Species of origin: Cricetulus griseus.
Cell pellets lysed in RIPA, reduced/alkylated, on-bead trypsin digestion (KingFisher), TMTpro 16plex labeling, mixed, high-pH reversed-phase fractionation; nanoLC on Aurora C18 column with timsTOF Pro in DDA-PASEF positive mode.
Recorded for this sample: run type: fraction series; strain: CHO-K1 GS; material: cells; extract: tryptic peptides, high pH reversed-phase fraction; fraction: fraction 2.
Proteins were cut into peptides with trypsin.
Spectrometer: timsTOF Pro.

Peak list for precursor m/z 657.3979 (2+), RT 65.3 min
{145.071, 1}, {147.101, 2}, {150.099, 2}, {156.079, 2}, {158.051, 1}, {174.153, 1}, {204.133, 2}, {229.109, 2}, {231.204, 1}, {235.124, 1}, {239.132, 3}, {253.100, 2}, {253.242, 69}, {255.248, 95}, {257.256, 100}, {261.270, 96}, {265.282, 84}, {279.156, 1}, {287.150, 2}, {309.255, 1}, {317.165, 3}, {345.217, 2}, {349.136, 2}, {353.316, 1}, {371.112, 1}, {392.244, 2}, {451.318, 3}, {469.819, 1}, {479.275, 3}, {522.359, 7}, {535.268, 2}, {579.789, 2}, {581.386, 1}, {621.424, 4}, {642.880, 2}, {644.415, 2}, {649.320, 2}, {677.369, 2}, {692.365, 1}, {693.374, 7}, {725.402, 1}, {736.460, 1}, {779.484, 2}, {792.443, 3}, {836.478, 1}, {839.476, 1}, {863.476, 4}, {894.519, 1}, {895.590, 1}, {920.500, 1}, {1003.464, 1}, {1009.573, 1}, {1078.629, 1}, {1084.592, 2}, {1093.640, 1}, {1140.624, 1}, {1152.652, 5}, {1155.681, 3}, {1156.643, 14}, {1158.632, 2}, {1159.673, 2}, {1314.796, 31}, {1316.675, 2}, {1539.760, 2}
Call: [TMTpro]-SSVDVAK[TMTpro]
Chance of being right: 90%
PTMs: a TMTpro tag on the N-terminus and a TMTpro tag on K7
Elemental formula: C45[13C]14H102N10[15N]4O18
Mass error: -2.7 ppm
Neutral mass: 1312.781 Da
Order not shown by the fragments: none
Interpreted peaks: 392.244 b1, 451.318 y1, 479.275 b2, 522.359 y2, 621.424 y3, 693.374 b4, 736.460 y4, 792.443 b5, 863.476 b6